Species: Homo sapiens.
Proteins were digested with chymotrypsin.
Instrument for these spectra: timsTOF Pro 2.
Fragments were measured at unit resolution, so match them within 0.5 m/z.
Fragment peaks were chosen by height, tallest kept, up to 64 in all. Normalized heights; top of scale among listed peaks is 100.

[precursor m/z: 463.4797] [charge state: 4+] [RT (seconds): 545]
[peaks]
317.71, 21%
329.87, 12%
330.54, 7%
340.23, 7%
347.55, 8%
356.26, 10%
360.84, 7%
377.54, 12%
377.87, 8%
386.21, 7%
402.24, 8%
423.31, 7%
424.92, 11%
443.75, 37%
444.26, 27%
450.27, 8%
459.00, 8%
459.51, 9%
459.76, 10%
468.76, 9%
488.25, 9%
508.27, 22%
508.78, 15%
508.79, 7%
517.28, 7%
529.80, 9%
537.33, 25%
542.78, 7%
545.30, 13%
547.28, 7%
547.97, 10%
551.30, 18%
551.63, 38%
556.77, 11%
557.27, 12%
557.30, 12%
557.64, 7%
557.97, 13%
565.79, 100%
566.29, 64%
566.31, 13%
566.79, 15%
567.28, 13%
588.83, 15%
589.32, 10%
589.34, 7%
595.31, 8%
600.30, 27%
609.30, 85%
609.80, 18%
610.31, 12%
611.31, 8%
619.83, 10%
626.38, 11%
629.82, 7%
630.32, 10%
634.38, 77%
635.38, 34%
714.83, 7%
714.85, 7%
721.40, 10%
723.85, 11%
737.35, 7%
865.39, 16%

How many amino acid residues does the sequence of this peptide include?
15 residues.

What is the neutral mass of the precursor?
With 1.00728 as the proton mass, (m/z − 1.00728) × 4 = 1849.890 Da.

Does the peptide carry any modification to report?
None to report.

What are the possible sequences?
SRKRNEDEDSPNKLY
ID confidence: 0.99

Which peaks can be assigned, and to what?
b9 2+ (565.79) | b10 2+ (609.30) | y5 (634.38) | b7 2+ (443.75) | y5 iso1 (635.38) | y4 (537.33) | b8 2+ (508.27) | y6 (721.40) | b6 2+ (386.21) | b12 2+ (714.83) | y3 (423.31)

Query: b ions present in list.
b6, b7, b8, b9, b10 and b12.

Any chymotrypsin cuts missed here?
The missed-cleavage count is 1, with no cut after L14.

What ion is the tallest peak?
At m/z 565.79: b9 2+, corresponding to the first 9 residues (SRKRNEDED), charge 2+.